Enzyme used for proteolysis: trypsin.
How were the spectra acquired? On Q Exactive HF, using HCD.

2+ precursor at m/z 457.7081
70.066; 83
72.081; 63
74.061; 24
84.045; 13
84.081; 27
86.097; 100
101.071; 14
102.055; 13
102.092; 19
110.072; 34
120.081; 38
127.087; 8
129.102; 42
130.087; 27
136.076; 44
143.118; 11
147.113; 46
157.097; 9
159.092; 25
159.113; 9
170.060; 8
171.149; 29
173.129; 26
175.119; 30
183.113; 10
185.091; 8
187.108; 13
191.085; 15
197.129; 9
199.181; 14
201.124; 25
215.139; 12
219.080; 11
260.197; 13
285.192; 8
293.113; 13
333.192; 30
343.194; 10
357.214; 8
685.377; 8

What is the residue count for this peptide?
Residues: 7.

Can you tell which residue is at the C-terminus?
K (lysine).

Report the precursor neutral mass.
A neutral mass of 913.402 Da follows from (m/z − 1.00728) × 2.

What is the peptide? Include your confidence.
1. M[Oxidation]ATFDWK [0.95]

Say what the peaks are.
- imm(T), 74.061
- imm(K-NH3), 84.081
- imm(F), 120.081
- y1-H2O, 129.102
- y1-NH3, 130.087
- y1, 147.113
- imm(W), 159.092
- a2, 191.085
- b2, 219.080
- y2, 333.192